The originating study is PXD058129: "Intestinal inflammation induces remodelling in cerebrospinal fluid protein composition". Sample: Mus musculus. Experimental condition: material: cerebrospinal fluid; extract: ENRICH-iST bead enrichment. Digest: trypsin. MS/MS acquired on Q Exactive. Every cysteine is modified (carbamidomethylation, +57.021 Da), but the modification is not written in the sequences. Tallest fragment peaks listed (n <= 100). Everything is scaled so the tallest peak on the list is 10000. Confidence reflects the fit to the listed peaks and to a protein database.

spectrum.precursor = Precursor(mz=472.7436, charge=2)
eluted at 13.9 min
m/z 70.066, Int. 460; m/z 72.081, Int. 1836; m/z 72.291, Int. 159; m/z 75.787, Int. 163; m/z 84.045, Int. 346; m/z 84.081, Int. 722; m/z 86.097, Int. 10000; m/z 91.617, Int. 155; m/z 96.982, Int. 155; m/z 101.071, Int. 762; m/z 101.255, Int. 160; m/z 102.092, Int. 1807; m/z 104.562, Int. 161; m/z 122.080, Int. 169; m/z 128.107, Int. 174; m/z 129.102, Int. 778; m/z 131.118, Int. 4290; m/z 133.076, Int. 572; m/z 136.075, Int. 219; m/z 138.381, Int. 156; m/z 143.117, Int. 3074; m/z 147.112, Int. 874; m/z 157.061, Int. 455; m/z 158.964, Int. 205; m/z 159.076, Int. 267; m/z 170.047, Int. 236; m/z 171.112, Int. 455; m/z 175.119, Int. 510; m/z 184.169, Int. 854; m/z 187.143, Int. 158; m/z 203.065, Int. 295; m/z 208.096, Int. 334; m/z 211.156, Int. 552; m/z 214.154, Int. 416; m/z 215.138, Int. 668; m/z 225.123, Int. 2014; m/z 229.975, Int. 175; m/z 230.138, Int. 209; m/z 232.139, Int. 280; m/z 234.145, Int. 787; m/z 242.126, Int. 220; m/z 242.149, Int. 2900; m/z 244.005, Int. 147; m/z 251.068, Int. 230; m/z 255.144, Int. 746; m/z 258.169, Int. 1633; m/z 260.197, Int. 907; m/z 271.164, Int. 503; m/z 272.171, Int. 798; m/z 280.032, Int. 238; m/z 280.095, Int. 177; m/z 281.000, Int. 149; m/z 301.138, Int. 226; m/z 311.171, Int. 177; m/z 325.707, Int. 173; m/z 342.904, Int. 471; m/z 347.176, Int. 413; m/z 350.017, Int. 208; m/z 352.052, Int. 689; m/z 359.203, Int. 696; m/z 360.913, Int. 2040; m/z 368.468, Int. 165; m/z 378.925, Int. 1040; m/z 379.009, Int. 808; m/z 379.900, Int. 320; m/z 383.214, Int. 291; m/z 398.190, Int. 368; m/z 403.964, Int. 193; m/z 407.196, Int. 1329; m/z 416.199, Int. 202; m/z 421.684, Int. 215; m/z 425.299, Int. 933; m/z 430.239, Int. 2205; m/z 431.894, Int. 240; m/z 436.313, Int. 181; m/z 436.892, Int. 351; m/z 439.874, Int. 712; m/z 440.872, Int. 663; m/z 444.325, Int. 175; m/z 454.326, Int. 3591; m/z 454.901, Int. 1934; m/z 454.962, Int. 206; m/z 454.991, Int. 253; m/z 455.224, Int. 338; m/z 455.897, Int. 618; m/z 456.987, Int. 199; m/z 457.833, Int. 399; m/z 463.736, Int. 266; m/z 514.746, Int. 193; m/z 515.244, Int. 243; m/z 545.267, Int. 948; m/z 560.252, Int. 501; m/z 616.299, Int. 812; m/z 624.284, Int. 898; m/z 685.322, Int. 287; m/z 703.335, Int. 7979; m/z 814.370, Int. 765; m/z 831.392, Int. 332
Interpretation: LQSADASPR - 99%
Modified residues: none | Cleavages seen: 8 of 8 | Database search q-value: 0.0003 | Residues whose order the peaks leave open: none
Annotated peaks:
* 70.066 = immonium P
* 84.045 = immonium Q-NH3
* 86.097 = immonium L/I
* 101.071 = immonium Q
* 159.076 = int. SA
* 175.119 = y1+
* 214.154 = a2+
* 225.123 = b2-NH3+
* 242.149 = b2+
* 255.144 = y2-NH3+
* 272.171 = y2+
* 311.171 = b3-H2O+
* 359.203 = y3+
* 407.196 = y8-H2O++
* 416.199 = y8++
* 430.239 = y4+
* 463.736 = p-H2O++
* 515.244 = b5+
* 545.267 = y5+
* 616.299 = y6+
* 685.322 = y7-H2O+
* 703.335 = y7+
* 814.370 = y8-NH3+
* 831.392 = y8+